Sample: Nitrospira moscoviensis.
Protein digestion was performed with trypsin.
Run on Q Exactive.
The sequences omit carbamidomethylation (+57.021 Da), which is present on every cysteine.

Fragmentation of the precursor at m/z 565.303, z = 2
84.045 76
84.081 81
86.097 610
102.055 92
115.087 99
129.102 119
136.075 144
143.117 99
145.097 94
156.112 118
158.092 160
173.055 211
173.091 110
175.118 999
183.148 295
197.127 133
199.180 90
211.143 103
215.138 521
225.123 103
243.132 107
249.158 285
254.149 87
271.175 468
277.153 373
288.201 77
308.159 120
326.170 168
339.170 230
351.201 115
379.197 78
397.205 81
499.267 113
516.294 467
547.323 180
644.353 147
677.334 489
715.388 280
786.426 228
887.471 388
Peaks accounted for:
| m/z | ion |
|---|---|
| 175.118 | y1 +R |
| 288.201 | y2 +I |
| 516.294 | y4 +PM |
| 644.353 | y5 +Q |
| 715.388 | y6 +A |
| 786.426 | y7 +A |
| 887.471 | y8 +T |
| 243.132 | b2 +EL |
| 158.092 | y1-NH3 |
| 271.175 | y2-NH3 |
| 499.267 | y4-NH3 |
| 225.123 | b2-H2O |
| 326.170 | b3-H2O |
| 397.205 | b4-H2O |
| 102.055 | a1 |
| 215.138 | a2 |
| 145.097 | int TA-CO |
| 173.091 | int TA |
| 84.045 | imm(E-H2O) |
| 86.097 | imm(L/I) |
Interpretation: ELTAAQPMIR
Confidence in the match: very high
Modified residues: none | Elemental formula: C48H84N14O15S | Theoretical neutral mass: 1128.5961 Da | Cleavages seen: 7 of 9 | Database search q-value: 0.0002